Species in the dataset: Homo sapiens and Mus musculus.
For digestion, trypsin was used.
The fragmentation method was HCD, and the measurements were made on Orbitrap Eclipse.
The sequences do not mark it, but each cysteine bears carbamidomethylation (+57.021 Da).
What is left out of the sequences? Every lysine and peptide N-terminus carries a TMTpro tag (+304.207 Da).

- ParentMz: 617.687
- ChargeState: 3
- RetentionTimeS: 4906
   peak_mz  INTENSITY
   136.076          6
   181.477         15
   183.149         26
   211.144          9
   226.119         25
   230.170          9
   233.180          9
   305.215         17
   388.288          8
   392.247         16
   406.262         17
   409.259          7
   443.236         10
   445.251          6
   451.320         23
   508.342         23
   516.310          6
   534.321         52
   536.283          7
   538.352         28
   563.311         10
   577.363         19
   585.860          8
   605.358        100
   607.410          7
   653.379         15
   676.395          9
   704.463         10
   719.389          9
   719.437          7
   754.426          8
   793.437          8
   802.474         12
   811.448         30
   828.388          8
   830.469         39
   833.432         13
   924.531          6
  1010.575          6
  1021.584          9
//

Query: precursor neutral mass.
First m/z − 1.00728, then × 3: 1850.039 Da.

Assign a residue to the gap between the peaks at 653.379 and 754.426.
Between the peaks lies a gap of 101.047, matching threonine (T), for which the residue mass is 101.048.

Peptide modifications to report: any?
No, none.

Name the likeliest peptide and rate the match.
TQAPQPLGTDSK
Probability: 99%

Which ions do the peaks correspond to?
* 451.320 = y1
* 538.352 = y2
* 653.379 = y3
* 754.426 = y4
* 811.448 = y5
* 924.531 = y6
* 1021.584 = y7
* 406.262 = b1
* 534.321 = b2
* 605.358 = b3
* 830.469 = b5
* 793.437 = y5-H2O
* 516.310 = b2-H2O
* 577.363 = a3
* 802.474 = a5
* 183.149 = internal PL-CO
* 211.144 = internal PL
* 226.119 = internal PQ
* 305.215 = cleaved tag

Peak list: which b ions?
b1, b2, b3 and b5.

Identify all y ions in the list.
y1, y2, y3, y4, y5, y6 and y7.